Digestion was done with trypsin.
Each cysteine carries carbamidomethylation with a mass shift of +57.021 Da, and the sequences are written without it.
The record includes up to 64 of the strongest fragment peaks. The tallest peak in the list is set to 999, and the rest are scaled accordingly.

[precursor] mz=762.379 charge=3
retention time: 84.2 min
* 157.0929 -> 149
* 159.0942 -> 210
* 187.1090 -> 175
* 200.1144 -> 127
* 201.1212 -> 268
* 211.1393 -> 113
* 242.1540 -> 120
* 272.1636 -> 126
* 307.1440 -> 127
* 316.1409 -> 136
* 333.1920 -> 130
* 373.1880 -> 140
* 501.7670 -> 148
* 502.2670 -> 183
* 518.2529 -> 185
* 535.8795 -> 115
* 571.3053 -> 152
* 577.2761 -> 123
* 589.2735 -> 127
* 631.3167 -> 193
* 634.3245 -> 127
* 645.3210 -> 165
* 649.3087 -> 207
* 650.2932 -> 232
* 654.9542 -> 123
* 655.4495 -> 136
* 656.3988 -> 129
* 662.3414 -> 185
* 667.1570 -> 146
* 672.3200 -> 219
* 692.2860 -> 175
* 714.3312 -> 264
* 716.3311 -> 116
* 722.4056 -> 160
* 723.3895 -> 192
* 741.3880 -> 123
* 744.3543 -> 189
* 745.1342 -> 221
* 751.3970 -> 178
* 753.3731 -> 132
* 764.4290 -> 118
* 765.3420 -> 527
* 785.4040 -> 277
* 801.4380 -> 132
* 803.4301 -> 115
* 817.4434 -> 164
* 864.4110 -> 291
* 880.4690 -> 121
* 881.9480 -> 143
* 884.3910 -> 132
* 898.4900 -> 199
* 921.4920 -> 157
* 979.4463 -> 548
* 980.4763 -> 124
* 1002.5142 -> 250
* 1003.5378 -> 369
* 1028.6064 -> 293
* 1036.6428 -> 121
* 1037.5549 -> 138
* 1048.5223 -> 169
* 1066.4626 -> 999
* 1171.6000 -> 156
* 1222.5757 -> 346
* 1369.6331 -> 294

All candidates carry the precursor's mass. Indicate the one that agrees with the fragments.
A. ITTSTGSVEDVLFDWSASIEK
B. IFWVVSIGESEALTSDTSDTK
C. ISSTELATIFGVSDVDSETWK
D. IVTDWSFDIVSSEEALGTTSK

(C)
For the b and y ions, the match counts are 0 for A, 0 for B, 10 for C and 0 for D.

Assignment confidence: almost certain
Fragment annotation:
ion	m/z
immonium W	159.0942
b2+	201.1212
y2+	333.1920
b5+	518.2529
y6+	765.3420
b8-H2O+	785.4040
b8+	803.4301
y7+	864.4110
b9-H2O+	898.4900
y8+	979.4463
y9+	1066.4626
y11+	1222.5757
y12+	1369.6331